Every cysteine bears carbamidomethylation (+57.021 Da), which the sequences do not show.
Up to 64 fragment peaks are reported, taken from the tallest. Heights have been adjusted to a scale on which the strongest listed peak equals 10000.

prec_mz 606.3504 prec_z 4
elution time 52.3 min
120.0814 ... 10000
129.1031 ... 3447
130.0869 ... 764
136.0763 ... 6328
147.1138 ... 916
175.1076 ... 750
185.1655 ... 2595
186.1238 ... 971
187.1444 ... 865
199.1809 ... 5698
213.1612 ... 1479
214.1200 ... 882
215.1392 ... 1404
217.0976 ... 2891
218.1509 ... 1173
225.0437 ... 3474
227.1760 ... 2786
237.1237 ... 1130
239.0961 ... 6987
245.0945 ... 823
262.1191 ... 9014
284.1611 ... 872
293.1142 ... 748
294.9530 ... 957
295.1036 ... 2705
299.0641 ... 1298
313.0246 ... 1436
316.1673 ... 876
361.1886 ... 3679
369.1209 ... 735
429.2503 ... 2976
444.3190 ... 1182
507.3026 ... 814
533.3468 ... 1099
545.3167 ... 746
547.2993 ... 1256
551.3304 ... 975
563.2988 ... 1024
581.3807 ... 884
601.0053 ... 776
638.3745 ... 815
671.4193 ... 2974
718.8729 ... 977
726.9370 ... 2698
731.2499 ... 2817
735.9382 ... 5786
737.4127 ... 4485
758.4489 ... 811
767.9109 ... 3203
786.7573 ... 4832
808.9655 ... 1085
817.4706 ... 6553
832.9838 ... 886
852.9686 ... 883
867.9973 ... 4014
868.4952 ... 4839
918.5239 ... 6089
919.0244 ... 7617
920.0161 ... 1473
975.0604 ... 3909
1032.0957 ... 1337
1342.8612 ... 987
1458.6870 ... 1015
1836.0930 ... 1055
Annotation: imm F (120.0814), y1-H2O (129.1031), y1-NH3 (130.0869), imm Y (136.0763), y1 (147.1138), int VL-CO (185.1655), int NV-CO (186.1238), int LT-CO (187.1444), int LL-CO (199.1809), int VL (213.1612), int NV (214.1200), int LT (215.1392), y2 (218.1509), int LL (227.1760), b2-NH3 (245.0945), b2 (262.1191), int YE (293.1142), b3 (361.1886), y4 (444.3190), y9 2+ (533.3468), y13 3+ (545.3167), y5 (581.3807), y11 2+ (671.4193), y12-H2O 2+ (726.9370), y12 2+ (735.9382), y13-NH3 2+ (808.9655), y13 2+ (817.4706), y14 2+ (867.9973), y14 2+ isotope (868.4952), y15 2+ (918.5239), y15 2+ isotope (919.0244), y16 2+ (975.0604)
Proposed sequence: FNVLLTTYEYIIKDKHILAK [firm]
Molecular formula: C116H184N26O30; Explained intensity: 64%; Measured neutral mass: 2421.372 Da; Order not fixed by the main ion series: F1-N2, Y10-I11, I12-K15

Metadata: The sample was obtained from Homo sapiens. Protease used: trypsin. The method of fragmentation was HCD.